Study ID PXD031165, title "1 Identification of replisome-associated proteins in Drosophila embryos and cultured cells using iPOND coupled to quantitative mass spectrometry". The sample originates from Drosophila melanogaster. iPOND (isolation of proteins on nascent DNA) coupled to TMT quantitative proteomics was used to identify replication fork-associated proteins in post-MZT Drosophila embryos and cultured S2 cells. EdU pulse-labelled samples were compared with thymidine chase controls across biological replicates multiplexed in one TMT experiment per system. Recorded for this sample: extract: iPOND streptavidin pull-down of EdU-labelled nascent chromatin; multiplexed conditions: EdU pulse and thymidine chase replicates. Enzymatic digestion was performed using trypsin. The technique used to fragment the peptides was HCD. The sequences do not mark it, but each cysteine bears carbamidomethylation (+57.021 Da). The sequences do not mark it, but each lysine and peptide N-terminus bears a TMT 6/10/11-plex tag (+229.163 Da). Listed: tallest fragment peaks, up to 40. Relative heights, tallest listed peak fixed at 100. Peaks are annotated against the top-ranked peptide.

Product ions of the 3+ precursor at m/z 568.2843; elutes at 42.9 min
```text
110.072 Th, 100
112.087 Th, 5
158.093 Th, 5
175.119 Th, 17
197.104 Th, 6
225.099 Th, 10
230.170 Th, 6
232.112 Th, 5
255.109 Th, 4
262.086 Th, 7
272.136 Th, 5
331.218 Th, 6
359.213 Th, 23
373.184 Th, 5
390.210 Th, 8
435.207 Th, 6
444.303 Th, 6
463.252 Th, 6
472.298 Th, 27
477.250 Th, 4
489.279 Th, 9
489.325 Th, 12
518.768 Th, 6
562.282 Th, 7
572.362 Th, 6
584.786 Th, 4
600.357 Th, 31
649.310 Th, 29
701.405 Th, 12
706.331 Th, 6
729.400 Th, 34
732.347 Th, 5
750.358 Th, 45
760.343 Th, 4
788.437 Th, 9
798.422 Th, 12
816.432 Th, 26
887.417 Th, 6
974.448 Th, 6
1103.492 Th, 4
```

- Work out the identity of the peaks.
  175.119: y1 | 390.210: y3 | 489.279: y4 | 649.310: y5 | 750.358: y6 | 887.417: y7 | 974.448: y8 | 1103.492: y9 | 359.213: b1 | 472.298: b2 | 600.357: b3 | 729.400: b4 | 816.432: b5 | 477.250: b6++ | 158.093: y1-NH3 | 272.136: y2-NH3 | 373.184: y3-NH3 | 732.347: y6-H2O | 435.207: y7-H2O++ | 798.422: b5-H2O | 518.768: b7-H2O++ | 331.218: a1 | 444.303: a2 | 572.362: a3 | 701.405: a4 | 788.437: a5 | 562.282: prec-H2O+++ | 197.104: int(SH-CO) | 225.099: int(SH) | 262.086: int(TC) | 110.072: imm. H | 112.087: imm. R-NH3 | 230.170: cleaved tag

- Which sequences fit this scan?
  #1 ELQESHTCVTNR (confidence 0.99)